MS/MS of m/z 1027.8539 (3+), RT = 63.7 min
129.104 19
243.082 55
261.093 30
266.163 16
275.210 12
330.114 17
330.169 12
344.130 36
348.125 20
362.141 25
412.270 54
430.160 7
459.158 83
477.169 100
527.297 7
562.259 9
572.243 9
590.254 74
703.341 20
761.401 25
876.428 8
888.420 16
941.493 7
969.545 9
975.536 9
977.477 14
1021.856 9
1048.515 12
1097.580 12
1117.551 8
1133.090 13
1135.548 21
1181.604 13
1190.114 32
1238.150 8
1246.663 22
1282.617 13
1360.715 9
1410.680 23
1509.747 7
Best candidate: [+42.0106]-SMTDLLNAEDIKKAVGAFSATDSFDHKK (prob. 0.99)
Chemical formula: C134H213N35O46S
Monoisotopic mass: 3080.5125 Da
Share of listed intensity explained: 97%
Bonds covered: 19 of 27
Protein match: Parvalbumin alpha (PVALB, P20472)
Species: Homo sapiens
Observed mass: 3080.540 Da
Order not shown by the fragments: S1-M2, E9-D10, I11-A14, G16-A17, S23-F24
Peaks accounted for:
| m/z | ion |
|---|---|
| 275.210 | y2 +KK |
| 412.270 | y3 +H |
| 527.297 | y4 +D |
| 761.401 | y6 +SF |
| 876.428 | y7 +D |
| 977.477 | y8 +T |
| 1048.515 | y9 +A |
| 1135.548 | y10 +S |
| 1282.617 | y11 +F |
| 1410.680 | y13 +GA |
| 1509.747 | y14 +V |
| 975.536 | y18^2+ |
| 1097.580 | y20^2+ +ED |
| 1133.090 | y21^2+ +A |
| 1190.114 | y22^2+ +N |
| 1246.663 | y23^2+ +L |
| 1360.715 | y25^2+ +DL |
| 261.093 | b2 +[+42.0106]-SM |
| 362.141 | b3 +T |
| 477.169 | b4 +D |
| 590.254 | b5 +L |
| 703.341 | b6 +L |
| 888.420 | b8 +NA |
| 129.104 | y1-H2O |
| 1181.604 | y22-NH3^2+ |
| 1238.150 | y23-NH3^2+ |
| 243.082 | b2-H2O |
| 344.130 | b3-H2O |
| 459.158 | b4-H2O |
| 572.243 | b5-H2O |
| 562.259 | a5 |
| 1021.856 | p-H2O^3+ |
| 266.163 | internal-HK |
| 330.114 | internal-MTD-H2O |
| 330.169 | internal-TDL |
| 348.125 | internal-MTD |
| 430.160 | internal-NAED |

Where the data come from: Sample from Homo sapiens. The proteins had been digested by trypsin. MS2 fragmentation method: HCD.